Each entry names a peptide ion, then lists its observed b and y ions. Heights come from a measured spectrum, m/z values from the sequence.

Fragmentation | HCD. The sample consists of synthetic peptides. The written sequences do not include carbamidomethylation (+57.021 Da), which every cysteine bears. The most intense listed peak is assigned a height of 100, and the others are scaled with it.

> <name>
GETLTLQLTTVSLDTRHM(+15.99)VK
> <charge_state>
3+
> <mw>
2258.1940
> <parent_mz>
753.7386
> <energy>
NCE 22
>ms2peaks
147.113 4 (y1)
187.071 17 (b2)
288.119 25 (b3)
401.203 13 (b4)
502.251 15 (b5)
615.335 9 (b6)
651.845 6 (y11^2)
702.369 27 (y12^2)
743.393 6 (b7)
758.911 29 (y13^2)
822.941 58 (y14^2)
856.477 5 (b8)
879.483 66 (y15^2)
930.006 100 (y16^2)
986.548 26 (y17^2)
1037.072 28 (y18^2)

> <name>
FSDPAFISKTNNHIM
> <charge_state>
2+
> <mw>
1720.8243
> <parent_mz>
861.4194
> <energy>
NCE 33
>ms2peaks
150.058 7 (y1)
235.108 21 (b2)
263.142 21 (y2)
350.135 51 (b3)
400.201 22 (y3)
447.187 12 (b4)
518.225 64 (b5)
602.811 24 (y10^2)
628.287 17 (y5)
665.293 54 (b6)
686.856 86 (y12^2)
729.335 30 (y6)
730.352 50 (b13^2)
778.377 44 (b7)
786.894 15 (b14^2)
787.885 10 (y14^2)
857.430 32 (y7)
944.462 100 (y8)
1057.546 71 (y9)
1204.614 48 (y10)
1208.595 10 (b11)
1275.651 20 (y11)
1322.638 17 (b12)
1372.704 27 (y12)

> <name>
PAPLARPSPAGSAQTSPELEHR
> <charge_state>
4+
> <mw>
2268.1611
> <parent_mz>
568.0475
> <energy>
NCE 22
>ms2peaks
169.097 24 (b2)
390.704 19 (y6^2)
434.220 5 (y7^2)
484.743 3 (y8^2)
548.773 3 (y9^2)
551.804 2 (b12^2)
587.322 2 (b13^2)
630.985 2 (y18^3)
651.352 6 (b14^2)
701.031 100 (y20^3)
701.875 4 (b15^2)
724.710 7 (y21^3)
745.392 6 (b16^2)
780.400 27 (y6)
832.405 2 (y16^2)
867.432 4 (y7)
968.480 3 (y8)